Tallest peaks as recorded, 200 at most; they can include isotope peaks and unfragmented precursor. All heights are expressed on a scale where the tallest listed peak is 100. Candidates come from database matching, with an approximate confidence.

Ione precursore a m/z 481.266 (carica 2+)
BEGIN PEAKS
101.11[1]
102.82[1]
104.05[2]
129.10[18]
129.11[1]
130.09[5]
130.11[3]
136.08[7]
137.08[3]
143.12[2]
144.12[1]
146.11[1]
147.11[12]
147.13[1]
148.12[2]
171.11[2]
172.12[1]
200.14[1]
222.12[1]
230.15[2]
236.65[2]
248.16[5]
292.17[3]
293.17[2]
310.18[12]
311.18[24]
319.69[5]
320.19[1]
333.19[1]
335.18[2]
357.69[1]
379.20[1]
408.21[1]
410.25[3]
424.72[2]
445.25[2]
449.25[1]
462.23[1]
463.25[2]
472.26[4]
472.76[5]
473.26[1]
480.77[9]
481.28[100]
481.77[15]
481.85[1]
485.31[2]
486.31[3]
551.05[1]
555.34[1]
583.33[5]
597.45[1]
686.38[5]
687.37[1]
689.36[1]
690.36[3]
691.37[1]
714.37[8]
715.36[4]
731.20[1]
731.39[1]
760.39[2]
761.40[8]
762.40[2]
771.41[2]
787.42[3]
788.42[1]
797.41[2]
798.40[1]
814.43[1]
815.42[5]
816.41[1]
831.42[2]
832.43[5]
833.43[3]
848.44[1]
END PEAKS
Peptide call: LGRQQMTK (prob. 0.99)
Mods: none | Molecular formula: C39H72N14O12S | Backbone bonds with an ion: 5 of 7 | Species: Akkermansia muciniphila | Neutral mass: 960.517 Da
Labelled peaks: 129.10 y1-18, 147.11 y1, 714.37 b6, 248.16 y2, 815.42 b7, 130.09 y1-17, 472.76 precursor-17^2, 686.38 a6, 583.33 b5, 472.26 precursor-18^2, 787.42 a7, 292.17 b5^2, 130.11 y1-18 isotope, 171.11 b2, 797.41 b7-18, 148.12 y1 isotope, 143.12 a2, 424.72 y7^2, 104.05 immonium M, 230.15 y2-18, 831.42 y7-17, 129.11 immonium R, 555.34 a5, 379.20 y3, 408.21 b7^2, 848.44 y7, 473.26 precursor-17^2 isotope, 101.11 immonium K, 798.40 b7-17, 357.69 b6^2

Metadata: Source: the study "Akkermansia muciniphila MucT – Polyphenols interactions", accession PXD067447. This one is from Akkermansia muciniphila ATCC BAA-835. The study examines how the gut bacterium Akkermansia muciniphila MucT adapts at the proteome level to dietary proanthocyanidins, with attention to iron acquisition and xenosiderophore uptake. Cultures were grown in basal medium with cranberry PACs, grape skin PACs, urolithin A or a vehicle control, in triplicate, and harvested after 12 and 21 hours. Protease: trypsin. Peptides were fragmented with HCD and the spectra were recorded on Orbitrap Exploris 480.